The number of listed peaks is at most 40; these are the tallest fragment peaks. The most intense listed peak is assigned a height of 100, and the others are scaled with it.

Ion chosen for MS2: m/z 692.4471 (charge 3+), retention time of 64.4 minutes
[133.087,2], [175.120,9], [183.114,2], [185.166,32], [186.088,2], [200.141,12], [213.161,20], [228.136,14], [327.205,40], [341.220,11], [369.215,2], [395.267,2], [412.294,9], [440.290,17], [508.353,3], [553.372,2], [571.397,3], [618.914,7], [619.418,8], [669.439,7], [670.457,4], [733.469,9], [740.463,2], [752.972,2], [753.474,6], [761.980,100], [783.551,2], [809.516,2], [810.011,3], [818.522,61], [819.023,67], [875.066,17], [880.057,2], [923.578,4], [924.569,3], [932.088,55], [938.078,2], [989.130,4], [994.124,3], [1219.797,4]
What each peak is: 175.120 y1+, 185.166 a2+, 186.088 internal-GQ, 200.141 internal-IN-CO, 213.161 b2+, 228.136 internal-IN, 327.205 b3+, 341.220 internal-INL, 412.294 a4+, 440.290 b4+, 553.372 b5+, 571.397 y5+, 618.914 y11++, 619.418 y11++ M+1, 669.439 y12++, 733.469 y13++, 752.972 b14++, 753.474 y14-NH3++, 761.980 y14++, 783.551 y7+, 809.516 y15-H2O++, 810.011 y15-NH3++, 818.522 y15++, 819.023 y15++ M+1, 875.066 y16++, 923.578 y17-NH3++, 932.088 y17++, 1219.797 y11-NH3+
Leading candidate: VINLIGQTPISRLVALLVR, very strong
Formula: C95H171N27O24 | Backbone bonds with an ion: 10 of 18 | From protein: Ankyrin repeat and SOCS box protein 8 (ASB8, Q9H765) | Protein positions: 179-197 | Taxon: Homo sapiens | Measured neutral mass: 2074.319 Da | Order not fixed by the main ion series: V1-I2, P9-R12, L13-V14, A15-V18

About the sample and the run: The sample was prepared from Homo sapiens. The protease used was trypsin. The method of fragmentation was HCD.